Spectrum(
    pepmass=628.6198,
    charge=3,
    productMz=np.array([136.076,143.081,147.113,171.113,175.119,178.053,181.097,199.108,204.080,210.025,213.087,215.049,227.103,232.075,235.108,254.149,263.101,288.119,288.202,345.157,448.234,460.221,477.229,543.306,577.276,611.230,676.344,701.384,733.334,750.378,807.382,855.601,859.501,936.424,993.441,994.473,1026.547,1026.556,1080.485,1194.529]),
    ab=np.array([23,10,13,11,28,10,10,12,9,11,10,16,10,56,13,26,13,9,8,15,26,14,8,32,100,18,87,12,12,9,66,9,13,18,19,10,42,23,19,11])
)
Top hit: AC[Carbamidomethyl]LPTFNSGEMVEC[Carbamidomethyl]IR
Assignment confidence: 99%
Alternatives: none
PTMs: carbamidomethylation on C2 and carbamidomethylation on C14 | Mass error: -0.0 ppm | Backbone bonds with an ion: 12 of 15 | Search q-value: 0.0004 | Residues whose order the peaks leave open: A1-C2, P4-F6
Marked peaks: PT-CO internal (171.113); y1+ (175.119); PT-H2O internal (181.097); PT internal (199.108); a2+ (204.080); b2+ (232.075); y2+ (288.202); b3+ (345.157); y3+ (448.234); PTFN internal (460.221); y4+ (577.276); y5+ (676.344); y6+ (807.382); y7+ (936.424); y8+ (993.441); y9+ (1080.485); y10+ (1194.529)

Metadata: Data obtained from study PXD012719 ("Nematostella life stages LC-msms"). The sample comes from Nematostella vectensis. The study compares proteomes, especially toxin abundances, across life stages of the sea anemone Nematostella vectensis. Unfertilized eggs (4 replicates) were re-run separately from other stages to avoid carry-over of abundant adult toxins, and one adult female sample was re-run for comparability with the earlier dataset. Proteins were subjected to digestion with trypsin. Instrument used: Q Exactive. Peaks come from MaxQuant's processed lists, in which most multiply charged fragments are given as 1+.